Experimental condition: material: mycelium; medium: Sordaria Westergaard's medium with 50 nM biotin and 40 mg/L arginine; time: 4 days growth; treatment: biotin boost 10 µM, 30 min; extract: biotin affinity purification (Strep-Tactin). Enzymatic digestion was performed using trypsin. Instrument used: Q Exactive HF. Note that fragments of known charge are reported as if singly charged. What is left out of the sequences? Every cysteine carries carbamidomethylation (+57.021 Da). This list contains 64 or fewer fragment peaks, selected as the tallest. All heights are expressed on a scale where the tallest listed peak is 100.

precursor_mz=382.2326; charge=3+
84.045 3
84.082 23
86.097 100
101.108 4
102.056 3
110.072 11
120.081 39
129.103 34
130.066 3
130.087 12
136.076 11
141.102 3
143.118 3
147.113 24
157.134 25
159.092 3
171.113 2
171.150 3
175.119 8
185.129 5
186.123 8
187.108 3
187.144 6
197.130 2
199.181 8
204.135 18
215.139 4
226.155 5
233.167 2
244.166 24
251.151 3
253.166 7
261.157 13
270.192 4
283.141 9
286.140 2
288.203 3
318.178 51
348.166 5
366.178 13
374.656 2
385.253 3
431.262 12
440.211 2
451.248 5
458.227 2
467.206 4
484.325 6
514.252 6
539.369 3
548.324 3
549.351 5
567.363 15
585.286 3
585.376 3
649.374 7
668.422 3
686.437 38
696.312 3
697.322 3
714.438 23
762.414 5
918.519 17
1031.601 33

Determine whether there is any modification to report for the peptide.
No, there is none to report.

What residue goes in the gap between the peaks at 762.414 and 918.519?
Delta = 156.105; match: arginine (R) (residue mass 156.101).

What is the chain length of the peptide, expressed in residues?
It has 11 residues.

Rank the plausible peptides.
LLRPSFLGGGK
Assignment confidence: 99%

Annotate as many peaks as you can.
86.097: Imm-L/I, 318.178: y4, 120.081: Imm-F, 686.437: a6, 129.103: y1-18, 1031.601: y10, 147.113: y1, 714.438: b6, 84.082: Imm-K-17, 204.135: y2, 918.519: y9, 567.363: b5, 261.157: y3, 130.087: y1-17, 431.262: y5, 186.123: y2-18, 199.181: a2, 549.351: b5-18, 451.248: y9-17(2+), 762.414: y8, 270.192: internal LR, 101.108: Imm-K, 143.118: internal LG-28, 539.369: a5, 187.108: y2-17, 171.113: internal LG

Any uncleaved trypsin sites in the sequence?
No, none.

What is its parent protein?
Enoyl reductase (ER) domain-containing protein (SMACR_05628, A0A8S8ZIR0), residues 271 to 281.

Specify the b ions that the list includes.
b5 and b6.

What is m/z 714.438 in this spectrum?
You are looking at b6 at m/z 714.438, which corresponds to the first 6 residues (LLRPSF), charge 1+.